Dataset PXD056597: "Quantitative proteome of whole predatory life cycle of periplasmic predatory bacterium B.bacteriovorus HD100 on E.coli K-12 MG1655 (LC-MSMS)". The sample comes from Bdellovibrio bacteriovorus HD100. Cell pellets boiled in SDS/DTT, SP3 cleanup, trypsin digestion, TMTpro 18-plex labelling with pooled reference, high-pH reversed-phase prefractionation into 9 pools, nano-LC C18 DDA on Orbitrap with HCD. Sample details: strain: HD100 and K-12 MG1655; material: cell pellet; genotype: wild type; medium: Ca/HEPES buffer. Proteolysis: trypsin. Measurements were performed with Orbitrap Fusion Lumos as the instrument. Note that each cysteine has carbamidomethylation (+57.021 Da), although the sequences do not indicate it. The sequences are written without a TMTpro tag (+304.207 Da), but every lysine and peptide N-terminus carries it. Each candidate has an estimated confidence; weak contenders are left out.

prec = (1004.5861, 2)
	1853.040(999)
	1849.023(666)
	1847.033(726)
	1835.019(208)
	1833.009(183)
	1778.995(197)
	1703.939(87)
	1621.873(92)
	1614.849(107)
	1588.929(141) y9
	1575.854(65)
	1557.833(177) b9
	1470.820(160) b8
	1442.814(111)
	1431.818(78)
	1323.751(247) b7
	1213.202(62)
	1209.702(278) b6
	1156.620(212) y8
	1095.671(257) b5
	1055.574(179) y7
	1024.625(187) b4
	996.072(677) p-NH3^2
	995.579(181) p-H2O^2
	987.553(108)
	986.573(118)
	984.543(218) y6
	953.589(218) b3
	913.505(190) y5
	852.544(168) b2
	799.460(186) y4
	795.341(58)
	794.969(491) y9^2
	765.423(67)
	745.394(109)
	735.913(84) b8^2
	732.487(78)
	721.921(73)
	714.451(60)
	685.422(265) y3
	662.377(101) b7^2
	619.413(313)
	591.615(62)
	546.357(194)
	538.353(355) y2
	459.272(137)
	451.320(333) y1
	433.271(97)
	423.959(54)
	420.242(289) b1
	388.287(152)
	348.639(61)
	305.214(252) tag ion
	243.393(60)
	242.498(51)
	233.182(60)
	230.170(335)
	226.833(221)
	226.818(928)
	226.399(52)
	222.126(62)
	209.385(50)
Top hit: DKTAANNFSK
Reliability: confident, 99%
Mods: only the fixed ones
Chemical formula: C70[13C]21H149N17[15N]6O26
Monoisotopic mass: 2007.1571 Da
Precursor error: +0.3 ppm
Intensity explained: 45%
Protein: Elongation factor G 2 (fusA2, Q6MP77)
Protein's organism: Bdellovibrio bacteriovorus